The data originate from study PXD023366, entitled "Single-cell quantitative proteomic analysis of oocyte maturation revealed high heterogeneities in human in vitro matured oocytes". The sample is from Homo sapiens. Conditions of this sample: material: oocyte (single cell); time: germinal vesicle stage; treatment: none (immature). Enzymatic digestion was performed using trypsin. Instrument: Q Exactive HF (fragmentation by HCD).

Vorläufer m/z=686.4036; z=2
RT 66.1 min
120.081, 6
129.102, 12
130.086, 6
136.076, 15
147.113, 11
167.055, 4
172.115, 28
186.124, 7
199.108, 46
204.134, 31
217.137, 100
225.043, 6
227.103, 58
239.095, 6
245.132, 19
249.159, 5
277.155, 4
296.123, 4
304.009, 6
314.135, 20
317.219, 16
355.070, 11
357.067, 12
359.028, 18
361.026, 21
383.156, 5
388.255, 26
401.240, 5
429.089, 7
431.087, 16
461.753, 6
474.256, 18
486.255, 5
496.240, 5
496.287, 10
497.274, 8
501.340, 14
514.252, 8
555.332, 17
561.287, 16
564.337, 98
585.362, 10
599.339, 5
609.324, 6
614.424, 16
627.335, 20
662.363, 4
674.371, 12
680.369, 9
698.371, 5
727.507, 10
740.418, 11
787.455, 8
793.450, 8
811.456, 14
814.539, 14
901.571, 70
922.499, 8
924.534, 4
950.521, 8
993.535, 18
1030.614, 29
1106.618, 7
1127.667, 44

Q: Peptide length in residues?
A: Residues: 13.

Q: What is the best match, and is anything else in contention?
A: MLPESSLLIALGK (prob. 0.99)

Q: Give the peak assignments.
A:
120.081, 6 [unknown]
129.102, 12 [y1-18]
130.086, 6 [y1-17]
136.076, 15 [unknown]
147.113, 11 [y1]
167.055, 4 [unknown]
172.115, 28 [unknown]
186.124, 7 [y2-18]
199.108, 46 [PE-28 internal]
204.134, 31 [y2]
217.137, 100 [a2]
225.043, 6 [unknown]
227.103, 58 [PE internal]
239.095, 6 [unknown]
245.132, 19 [b2]
249.159, 5 [unknown]
277.155, 4 [unknown]
296.123, 4 [PES-18 internal]
304.009, 6 [unknown]
314.135, 20 [PES internal]
317.219, 16 [y3]
355.070, 11 [unknown]
357.067, 12 [unknown]
359.028, 18 [unknown]
361.026, 21 [unknown]
383.156, 5 [unknown]
388.255, 26 [y4]
401.240, 5 [SSLL internal]
429.089, 7 [unknown]
431.087, 16 [unknown]
461.753, 6 [unknown]
474.256, 18 [unknown]
486.255, 5 [unknown]
496.240, 5 [unknown]
496.287, 10 [unknown]
497.274, 8 [unknown]
501.340, 14 [y5]
514.252, 8 [PESSL internal]
555.332, 17 [y11-18(2+)]
561.287, 16 [unknown]
564.337, 98 [y11(2+)]
585.362, 10 [unknown]
599.339, 5 [unknown]
609.324, 6 [unknown]
614.424, 16 [y6]
627.335, 20 [PESSLL internal]
662.363, 4 [unknown]
674.371, 12 [unknown]
680.369, 9 [unknown]
698.371, 5 [unknown]
727.507, 10 [y7]
740.418, 11 [unknown]
787.455, 8 [unknown]
793.450, 8 [unknown]
811.456, 14 [unknown]
814.539, 14 [y8]
901.571, 70 [y9]
922.499, 8 [unknown]
924.534, 4 [unknown]
950.521, 8 [unknown]
993.535, 18 [unknown]
1030.614, 29 [y10]
1106.618, 7 [unknown]
1127.667, 44 [y11]

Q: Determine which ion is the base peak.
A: Peak at m/z 217.137, assigned a2: the first 2 residues (ML), charge 1+, minus CO.